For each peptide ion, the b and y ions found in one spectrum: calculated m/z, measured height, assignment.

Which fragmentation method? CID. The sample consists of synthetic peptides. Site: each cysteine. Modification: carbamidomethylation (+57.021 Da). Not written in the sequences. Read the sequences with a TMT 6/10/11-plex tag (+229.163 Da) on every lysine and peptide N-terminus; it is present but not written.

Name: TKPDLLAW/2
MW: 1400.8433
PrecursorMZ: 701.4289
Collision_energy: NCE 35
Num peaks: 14
276.13 10 y2
331.22 20 b1
450.78 999 b4++
502.30 10 y4
507.32 180 b5++
563.87 390 b6++
599.38 470 b7++
688.48 70 b2
714.38 10 y6
900.56 40 b4
1013.64 20 b5
1071.64 10 y7
1126.72 30 b6
1197.76 20 b7

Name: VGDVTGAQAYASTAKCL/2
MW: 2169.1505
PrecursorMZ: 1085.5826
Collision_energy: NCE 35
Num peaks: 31
329.24 50 b1
386.26 60 b2
501.29 999 b3
600.36 210 b4
607.33 10 y9++
649.39 210 y3
701.40 190 b5
720.43 170 y4
758.42 210 b6
821.48 160 y5
829.46 280 b7
908.51 400 y6
940.02 490 b15++
957.52 440 b8
979.54 440 y7
1020.04 440 b16++
1028.56 599 b9
1142.61 420 y8
1191.62 330 b10
1213.64 420 y9
1262.66 250 b11
1341.70 280 y10
1349.69 90 b12
1412.74 130 y11
1450.74 50 b13
1469.76 330 y12
1521.77 70 b14
1570.81 310 y13
1669.88 529 y14
1784.91 30 y15
1841.93 150 y16

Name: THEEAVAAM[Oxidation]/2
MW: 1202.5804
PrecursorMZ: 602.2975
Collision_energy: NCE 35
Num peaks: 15
237.09 70 y2
308.13 90 y3
363.68 20 b4++
399.20 80 b5++
407.20 20 y4
448.74 130 b6++
468.28 20 b2
478.23 10 y5
484.26 460 b7++
519.77 999 b8++
726.36 20 b4
797.40 50 b5
896.47 250 b6
967.50 180 b7
1038.54 120 b8

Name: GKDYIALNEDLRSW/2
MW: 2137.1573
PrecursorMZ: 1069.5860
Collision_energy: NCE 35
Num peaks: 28
448.23 30 y3
561.31 899 y4
610.38 40 b7++
644.45 90 b2
667.40 50 b8++
676.34 70 y5
731.92 40 b9++
759.48 999 b3
789.43 190 b10++
805.38 40 y6
845.97 120 b11++
919.43 100 y7
922.54 190 b4
924.03 350 b12++
926.49 40 y13++
967.54 589 b13++
1032.51 110 y8
1035.62 170 b5
1103.55 150 y9
1106.66 140 b6
1216.63 80 y10
1219.75 100 b7
1333.79 70 b8
1379.70 709 y11
1462.83 110 b9
1494.72 40 y12
1577.86 959 b10
1690.94 40 b11